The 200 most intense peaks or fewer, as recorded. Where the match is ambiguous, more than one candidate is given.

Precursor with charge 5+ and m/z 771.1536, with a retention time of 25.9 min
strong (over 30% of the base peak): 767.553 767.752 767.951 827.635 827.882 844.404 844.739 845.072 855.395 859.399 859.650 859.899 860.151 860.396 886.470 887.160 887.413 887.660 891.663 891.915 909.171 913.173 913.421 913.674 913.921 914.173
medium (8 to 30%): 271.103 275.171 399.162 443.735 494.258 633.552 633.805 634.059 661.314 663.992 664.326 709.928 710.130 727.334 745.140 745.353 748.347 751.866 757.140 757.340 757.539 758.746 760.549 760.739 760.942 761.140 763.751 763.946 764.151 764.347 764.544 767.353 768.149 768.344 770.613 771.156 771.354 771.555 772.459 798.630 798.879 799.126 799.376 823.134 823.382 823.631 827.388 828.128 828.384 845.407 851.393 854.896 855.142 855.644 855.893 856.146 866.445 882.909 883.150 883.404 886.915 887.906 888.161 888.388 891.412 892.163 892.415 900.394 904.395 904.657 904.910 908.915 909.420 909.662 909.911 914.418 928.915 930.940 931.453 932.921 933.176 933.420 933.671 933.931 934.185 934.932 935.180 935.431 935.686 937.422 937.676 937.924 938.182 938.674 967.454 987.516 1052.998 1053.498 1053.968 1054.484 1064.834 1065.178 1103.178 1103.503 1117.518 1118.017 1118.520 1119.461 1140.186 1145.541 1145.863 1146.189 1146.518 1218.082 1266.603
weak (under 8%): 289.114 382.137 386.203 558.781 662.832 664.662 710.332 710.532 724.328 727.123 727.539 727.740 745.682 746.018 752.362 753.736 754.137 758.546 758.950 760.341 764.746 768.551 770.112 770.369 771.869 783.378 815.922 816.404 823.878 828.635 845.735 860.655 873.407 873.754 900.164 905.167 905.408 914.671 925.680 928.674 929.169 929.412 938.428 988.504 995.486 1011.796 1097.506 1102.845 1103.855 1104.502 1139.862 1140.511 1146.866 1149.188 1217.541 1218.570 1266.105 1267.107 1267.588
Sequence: NSSQQDNSSRESPSLEDEETKKEEETPKQEEQK via the M+1 peak, 80%
Measured neutral mass: 3850.732 Da (M+1 peak)
Fragment ions: b3-H2O at 271.103, y2 at 275.171, b3 at 289.114, y3-H2O at 386.203, b4-H2O at 399.162, y7^2+ at 443.735, y8^2+ at 494.258, y9^2+ at 558.781, y5 at 661.314, y16^3+ at 663.992, y16^3+ iso1 at 664.326, y16^3+ iso2 at 664.662, y18^3+ at 745.353, y18^3+ iso1 at 745.682, y18^3+ iso2 at 746.018, y12^2+ at 751.866, y12^2+ iso1 at 752.362, prec-H2O^5+ at 767.353, prec-NH3^5+ at 767.553, prec-NH3^5+ iso1 at 767.752, prec-NH3^5+ iso2 at 767.951, prec-NH3^5+ iso3 at 768.149, y13^2+ at 815.922, y21^3+ at 844.404, y21^3+ iso1 at 844.739, y21^3+ iso2 at 845.072, y21^3+ iso3 at 845.407, y14^2+ at 866.445, y22^3+ at 873.407, y7 at 886.470, y8 at 987.516, y16^2+ at 995.486, y17^2+ at 1052.998, y17^2+ iso1 at 1053.498, y28^3+ at 1102.845, y28^3+ iso1 at 1103.178, y28^3+ iso2 at 1103.503, y18^2+ at 1117.518, y18^2+ iso1 at 1118.017, y18^2+ iso2 at 1118.520, y29^3+ at 1145.541, y21^2+ at 1266.105, y21^2+ iso1 at 1266.603, y21^2+ iso2 at 1267.107

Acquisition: The sample material stems from Homo sapiens. Recorded for this sample: strain: U2OS; treatment: hydroxyurea; time: 2 h; extract: His10-SUMO-2 conjugate purification (denaturing). Peptides were generated by digestion with trypsin. Fragmentation type: HCD.